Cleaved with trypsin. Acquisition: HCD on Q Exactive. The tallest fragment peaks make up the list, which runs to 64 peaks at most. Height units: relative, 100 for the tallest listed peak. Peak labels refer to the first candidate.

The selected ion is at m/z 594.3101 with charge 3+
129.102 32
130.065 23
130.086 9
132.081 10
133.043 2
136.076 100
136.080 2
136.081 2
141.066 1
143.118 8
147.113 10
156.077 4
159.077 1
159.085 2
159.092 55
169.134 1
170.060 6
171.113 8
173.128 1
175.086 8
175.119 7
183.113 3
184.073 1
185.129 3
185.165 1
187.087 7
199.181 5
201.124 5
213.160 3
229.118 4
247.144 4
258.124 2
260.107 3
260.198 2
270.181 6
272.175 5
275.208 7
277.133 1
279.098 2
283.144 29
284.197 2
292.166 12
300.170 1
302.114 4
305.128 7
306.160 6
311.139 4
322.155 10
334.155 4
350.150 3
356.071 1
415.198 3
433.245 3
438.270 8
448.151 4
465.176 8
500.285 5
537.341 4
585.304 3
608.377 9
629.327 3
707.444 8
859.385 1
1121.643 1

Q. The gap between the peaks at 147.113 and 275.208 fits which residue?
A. The spacing of 128.095 matches lysine (K), whose residue mass is 128.095.

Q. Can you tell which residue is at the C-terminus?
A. That is lysine (K).

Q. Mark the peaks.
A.
  147.113 y1 +K
  275.208 y2 +K
  438.270 y3 +Y
  537.341 y4 +V
  608.377 y5 +A
  707.444 y6 +V
  1121.643 y9 +DWI
  311.139 b2 +YF
  129.102 y1-H2O
  130.086 y1-NH3
  283.144 a2
  143.118 int(VA-CO)
  171.113 int(VA)
  185.165 int(IV-CO)
  213.160 int(IV)
  270.181 int(VAV)
  272.175 int(WI-CO)
  279.098 int(YD)
  284.197 int(IVA)
  292.166 int(YK)
  300.170 int(WI)
  302.114 int(DW)
  306.160 int(FW-CO)
  322.155 int(WY-CO)
  334.155 int(FW)
  350.150 int(WY)
  415.198 int(DWI)
  433.245 int(VAVY)
  465.176 int(WYD)
  136.076 imm. Y
  159.092 imm. W

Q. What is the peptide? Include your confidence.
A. {"YFWYDWIVAVYKK": "almost certain"}

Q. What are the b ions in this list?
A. b2.

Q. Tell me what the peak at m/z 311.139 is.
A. The m/z 311.139 peak is b2, meaning the first 2 residues (YF), charge 1+.

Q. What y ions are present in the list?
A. y1, y2, y3, y4, y5, y6 and y9.

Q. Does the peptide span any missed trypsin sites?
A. It contains 1, located after K12.